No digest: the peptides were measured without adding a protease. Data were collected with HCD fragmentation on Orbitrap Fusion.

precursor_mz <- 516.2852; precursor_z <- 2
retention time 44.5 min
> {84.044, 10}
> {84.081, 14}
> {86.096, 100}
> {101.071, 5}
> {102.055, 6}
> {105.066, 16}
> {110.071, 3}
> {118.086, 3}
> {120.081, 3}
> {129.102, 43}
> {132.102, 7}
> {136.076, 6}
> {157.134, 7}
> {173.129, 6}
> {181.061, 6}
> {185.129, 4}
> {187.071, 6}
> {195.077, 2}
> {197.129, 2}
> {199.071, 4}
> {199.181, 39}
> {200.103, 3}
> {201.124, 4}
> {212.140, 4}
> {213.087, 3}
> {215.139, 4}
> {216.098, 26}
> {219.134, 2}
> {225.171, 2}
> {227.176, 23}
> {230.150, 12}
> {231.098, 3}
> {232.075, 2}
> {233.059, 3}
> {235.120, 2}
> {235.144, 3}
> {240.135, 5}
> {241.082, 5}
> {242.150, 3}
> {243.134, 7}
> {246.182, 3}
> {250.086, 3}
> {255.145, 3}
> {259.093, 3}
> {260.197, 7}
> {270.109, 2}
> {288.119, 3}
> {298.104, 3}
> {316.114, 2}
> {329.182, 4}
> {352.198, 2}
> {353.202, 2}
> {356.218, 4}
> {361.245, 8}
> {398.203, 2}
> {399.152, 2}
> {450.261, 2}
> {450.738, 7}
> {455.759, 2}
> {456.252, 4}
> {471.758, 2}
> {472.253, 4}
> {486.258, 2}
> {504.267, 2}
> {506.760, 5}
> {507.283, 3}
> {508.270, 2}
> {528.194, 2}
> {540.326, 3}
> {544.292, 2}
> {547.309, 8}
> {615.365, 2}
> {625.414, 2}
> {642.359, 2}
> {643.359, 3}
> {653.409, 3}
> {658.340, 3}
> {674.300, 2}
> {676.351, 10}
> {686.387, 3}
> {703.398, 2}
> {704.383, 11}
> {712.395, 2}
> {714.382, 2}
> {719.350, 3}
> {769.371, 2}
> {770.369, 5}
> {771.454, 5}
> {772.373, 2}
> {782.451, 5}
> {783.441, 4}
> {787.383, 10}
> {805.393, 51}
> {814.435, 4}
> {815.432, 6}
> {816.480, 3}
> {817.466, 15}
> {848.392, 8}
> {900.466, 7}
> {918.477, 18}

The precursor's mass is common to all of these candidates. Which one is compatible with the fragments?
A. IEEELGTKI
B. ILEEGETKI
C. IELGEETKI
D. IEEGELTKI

Option B, ILEEGETKI. b and y ions matched: 8 for A, 12 for B, 10 for C and 8 for D.

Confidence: 99%
Peak assignments: imm(E-H2O) 84.044 | imm(K-NH3) 84.081 | imm(L/I) 86.096 | imm(E) 102.055 | y1 132.102 | internal EG 187.071 | a2 199.181 | internal TK-H2O 212.140 | internal ET-H2O 213.087 | internal LE-CO 215.139 | b2 227.176 | internal TK 230.150 | internal ET 231.098 | internal EE-H2O 241.082 | internal LE 243.134 | internal EE 259.093 | y2 260.197 | internal GET-H2O 270.109 | internal GET 288.119 | internal EEG-H2O 298.104 | internal EEG 316.114 | b3 356.218 | y3 361.245 | b8(2+) 450.738 | prec-H2O(2+) 507.283 | y5 547.309 | y6-H2O 658.340 | y6 676.351 | b7 772.373 | y7-H2O 787.383 | y7 805.393 | b8 900.466 | y8 918.477